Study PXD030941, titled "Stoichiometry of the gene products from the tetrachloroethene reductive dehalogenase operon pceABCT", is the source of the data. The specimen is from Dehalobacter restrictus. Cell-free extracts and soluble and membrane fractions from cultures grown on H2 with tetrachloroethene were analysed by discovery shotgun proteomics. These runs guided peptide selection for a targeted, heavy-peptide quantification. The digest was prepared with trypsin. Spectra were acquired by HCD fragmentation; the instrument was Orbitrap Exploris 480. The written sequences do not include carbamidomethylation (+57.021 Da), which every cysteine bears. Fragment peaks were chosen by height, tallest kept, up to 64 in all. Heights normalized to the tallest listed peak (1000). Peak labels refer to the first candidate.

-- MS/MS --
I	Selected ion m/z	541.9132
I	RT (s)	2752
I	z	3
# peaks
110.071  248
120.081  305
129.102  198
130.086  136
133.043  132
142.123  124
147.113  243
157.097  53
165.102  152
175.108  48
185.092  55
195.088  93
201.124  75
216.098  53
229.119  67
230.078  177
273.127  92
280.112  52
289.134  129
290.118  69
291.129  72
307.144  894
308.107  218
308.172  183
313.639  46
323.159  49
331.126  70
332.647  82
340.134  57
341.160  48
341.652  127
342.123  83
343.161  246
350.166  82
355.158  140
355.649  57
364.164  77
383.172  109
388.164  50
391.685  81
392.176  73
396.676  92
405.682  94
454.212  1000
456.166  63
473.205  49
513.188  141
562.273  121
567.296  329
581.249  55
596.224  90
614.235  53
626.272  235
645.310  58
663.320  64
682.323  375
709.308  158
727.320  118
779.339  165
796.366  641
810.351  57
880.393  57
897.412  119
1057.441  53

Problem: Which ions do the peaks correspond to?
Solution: 147.113 = y1; 307.144 = y2; 454.212 = y3; 567.296 = y4; 682.323 = y5; 796.366 = y6; 897.412 = y7; 308.172 = b3; 626.272 = b6; 313.639 = b6 2+; 727.320 = b7; 364.164 = b7 2+; 1057.441 = b10; 129.102 = y1-H2O; 130.086 = y1-NH3; 289.134 = y2-H2O; 290.118 = y2-NH3; 779.339 = y6-NH3; 880.393 = y7-NH3; 562.273 = b6-CH4SO; 663.320 = b7-CH4SO; 709.308 = b7-H2O; 355.158 = b7-H2O 2+; 355.649 = b7-NH3 2+; 810.351 = b8-H2O; 405.682 = b8-H2O 2+; 195.088 = internal GH; 201.124 = internal DI-CO; 216.098 = internal NT; 229.119 = internal DI; 230.078 = internal ND; 280.112 = internal FC-CO; 308.107 = internal FC; 331.126 = internal TND; 342.123 = internal GHM(+15.99); 343.161 = internal NDI; 456.166 = internal HM(+15.99)GN; 110.071 = Imm-H; 120.081 = Imm-F; 133.043 = Imm-C(cam)

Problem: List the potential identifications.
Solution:
* LGHM(+15.99)GNTTNDIFCK (confident)

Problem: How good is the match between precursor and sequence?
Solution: Computed m/z 541.9133, giving -0.2 ppm error.

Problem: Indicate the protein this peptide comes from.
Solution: Aminotransferase class V-fold PLP-dependent enzyme (GQ588_14475, A0A857DK66), residues 342 to 355.

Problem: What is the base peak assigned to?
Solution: At m/z 454.212 the ion is y3, which denotes the last 3 residues (FCK), charge 1+.